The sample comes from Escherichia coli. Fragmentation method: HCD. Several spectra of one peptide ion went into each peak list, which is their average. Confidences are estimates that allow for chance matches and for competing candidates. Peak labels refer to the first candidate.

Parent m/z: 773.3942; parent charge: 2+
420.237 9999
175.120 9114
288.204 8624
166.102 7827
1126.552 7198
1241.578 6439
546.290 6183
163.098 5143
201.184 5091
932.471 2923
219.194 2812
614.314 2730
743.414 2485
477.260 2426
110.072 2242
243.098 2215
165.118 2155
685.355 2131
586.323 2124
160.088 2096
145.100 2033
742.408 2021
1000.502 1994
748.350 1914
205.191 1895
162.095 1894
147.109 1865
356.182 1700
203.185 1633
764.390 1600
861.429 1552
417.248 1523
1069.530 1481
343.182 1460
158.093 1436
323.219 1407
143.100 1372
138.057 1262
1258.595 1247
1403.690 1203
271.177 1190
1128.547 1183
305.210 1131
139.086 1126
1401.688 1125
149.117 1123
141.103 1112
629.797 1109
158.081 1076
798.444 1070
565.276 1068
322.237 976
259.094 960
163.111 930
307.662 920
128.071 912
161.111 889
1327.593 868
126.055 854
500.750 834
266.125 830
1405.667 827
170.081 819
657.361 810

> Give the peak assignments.
175.12 (y1 +R), 288.20 (y2 +I), 417.25 (y3 +E), 546.29 (y4 +E), 748.35 (y6 +SD), 861.43 (y7 +L), 932.47 (y8 +A), 1069.53 (y9 +H), 1126.55 (y10 +G), 420.24 (b1 +[+304.2054]-D), 477.26 (b2 +G), 685.36 (b4 +HA), 798.44 (b5 +L), 1000.50 (b7 +SD), 500.75 (b7^2), 565.28 (b8^2 +E), 1258.60 (b9 +E), 629.80 (b9^2), 158.09 (y1-NH3), 271.18 (y2-NH3), 586.32 (a3), 657.36 (a4), 764.39 (precursor-H2O^2), 259.09 (internal EE), 266.13 (internal GHA), 110.07 (H immonium), 305.21 (whole tag)

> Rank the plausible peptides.
1. [+304.2054]-DGHALSDEEIR (99%)

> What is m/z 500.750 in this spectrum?
m/z 500.750 is b7^2: the first 7 residues (DGHALSD), charge 2+.